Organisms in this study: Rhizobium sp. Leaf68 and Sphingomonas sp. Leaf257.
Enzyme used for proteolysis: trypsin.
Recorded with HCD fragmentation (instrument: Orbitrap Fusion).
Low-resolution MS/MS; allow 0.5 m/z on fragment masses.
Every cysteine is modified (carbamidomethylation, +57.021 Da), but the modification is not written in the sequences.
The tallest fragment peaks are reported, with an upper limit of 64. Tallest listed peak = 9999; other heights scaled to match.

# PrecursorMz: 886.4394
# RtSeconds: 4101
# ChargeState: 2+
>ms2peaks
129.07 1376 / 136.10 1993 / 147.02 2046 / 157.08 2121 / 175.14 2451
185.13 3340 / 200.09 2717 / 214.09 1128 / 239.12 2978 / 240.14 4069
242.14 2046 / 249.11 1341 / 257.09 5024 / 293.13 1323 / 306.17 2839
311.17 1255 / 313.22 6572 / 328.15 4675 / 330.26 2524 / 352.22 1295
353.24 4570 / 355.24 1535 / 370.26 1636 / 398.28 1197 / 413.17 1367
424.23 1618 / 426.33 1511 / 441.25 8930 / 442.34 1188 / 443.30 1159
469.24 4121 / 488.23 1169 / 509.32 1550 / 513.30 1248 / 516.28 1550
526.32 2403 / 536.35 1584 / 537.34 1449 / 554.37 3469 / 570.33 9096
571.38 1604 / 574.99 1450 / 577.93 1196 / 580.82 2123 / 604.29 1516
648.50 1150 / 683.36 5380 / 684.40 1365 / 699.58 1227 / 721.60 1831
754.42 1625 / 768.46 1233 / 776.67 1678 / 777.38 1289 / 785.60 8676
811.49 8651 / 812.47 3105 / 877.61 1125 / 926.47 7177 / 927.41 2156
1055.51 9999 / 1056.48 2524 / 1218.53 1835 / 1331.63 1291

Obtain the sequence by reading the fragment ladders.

For the precursor at m/z 886.4394 in charge state 2+, the neutral mass is 1770.864 Da.

y ladder, starting at 19.018 for water plus a proton, read from the C-terminus:
y1 175.14: +156.12 = R
y2 306.17: +131.03 = M
y3 469.24: +163.07 = Y
y4 570.33: +101.09 = T
y5 683.36: +113.03 = L/I
y6 754.42: +71.06 = A
y7 811.49: +57.07 = G
y8 926.47: +114.98 = D
y9 1055.51: +129.04 = E
y10 1218.53: +163.02 = Y
y11 1331.63: +113.10 = L/I
Beyond the last y ion, up to the whole peptide (MH+): 440.24 = a stretch of undetermined residues

b ions in order from the N-terminus, measured from a proton (1.007):
b2 185.13: +184.12 = a gap (could be A + L/I, or P + S, in either order)
b3 313.22: +128.09 = K/Q
b4 441.25: +128.03 = K/Q
b5 554.37: +113.12 = L/I

Combined: {184.12}(K/Q)(K/Q)LYEDGALTYMR. These steps give only the mass of each gap. Read L as L or I.

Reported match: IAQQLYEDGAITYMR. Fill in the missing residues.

The gap of 184.12 is IA, calculated 184.121.
Calculated mass 1770.861 Da; observed 1770.864 Da.

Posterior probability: 0.99
Assignments: 136.10 -> imm Y, 157.08 -> a2 or y1-H2O, 175.14 -> y1, 185.13 -> b2, 306.17 -> y2, 313.22 -> b3, 424.23 -> b4-NH3, 441.25 -> b4, 442.34 -> b4 isotope, 469.24 -> y3, 526.32 -> a5, 536.35 -> b5-H2O, 554.37 -> b5, 570.33 -> y4, 571.38 -> y4 isotope, 683.36 -> y5, 684.40 -> y5 isotope, 754.42 -> y6, 811.49 -> y7, 812.47 -> y7 isotope, 877.61 -> p-H2O^2, 926.47 -> y8, 927.41 -> y8 isotope, 1055.51 -> y9, 1056.48 -> y9 isotope, 1218.53 -> y10, 1331.63 -> y11